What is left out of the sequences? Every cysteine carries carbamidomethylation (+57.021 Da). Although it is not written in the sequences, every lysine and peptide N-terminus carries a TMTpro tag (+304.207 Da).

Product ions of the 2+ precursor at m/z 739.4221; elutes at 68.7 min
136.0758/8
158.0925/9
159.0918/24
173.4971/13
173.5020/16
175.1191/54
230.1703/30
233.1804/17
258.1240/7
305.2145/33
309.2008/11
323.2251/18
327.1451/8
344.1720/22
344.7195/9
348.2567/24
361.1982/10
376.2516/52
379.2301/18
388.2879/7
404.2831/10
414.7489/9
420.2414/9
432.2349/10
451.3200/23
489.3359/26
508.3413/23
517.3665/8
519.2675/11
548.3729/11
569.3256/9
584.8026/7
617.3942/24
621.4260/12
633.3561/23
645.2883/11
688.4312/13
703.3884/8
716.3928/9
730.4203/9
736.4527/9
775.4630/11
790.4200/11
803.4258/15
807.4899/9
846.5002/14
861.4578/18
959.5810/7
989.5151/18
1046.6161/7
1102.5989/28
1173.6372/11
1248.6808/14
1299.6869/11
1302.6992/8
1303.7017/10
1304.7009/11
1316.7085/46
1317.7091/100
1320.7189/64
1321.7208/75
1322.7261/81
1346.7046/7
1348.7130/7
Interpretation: ALQASALSAWR 0.99
Mods: only the fixed ones; Bond coverage: 10 of 10; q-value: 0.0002; Neutral mass: 1476.830 Da
What each peak is: 175.1191: y1; 361.1982: y2; 432.2349: y3; 519.2675: y4; 703.3884: y6; 790.4200: y7; 861.4578: y8; 989.5151: y9; 1102.5989: y10; 376.2516: b1; 489.3359: b2; 617.3942: b3; 688.4312: b4; 775.4630: b5; 846.5002: b6; 959.5810: b7; 1046.6161: b8; 158.0925: y1-NH3; 344.1720: y2-NH3; 348.2567: a1; 730.4203: prec-H2O++; 159.0918: imm. W; 305.2145: cleaved tag

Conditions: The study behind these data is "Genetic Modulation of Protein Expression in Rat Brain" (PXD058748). Sample source (organism): Rattus norvegicus. Sample conditions: material: whole brain. Digestion enzyme: trypsin. Acquisition: HCD on Orbitrap Fusion.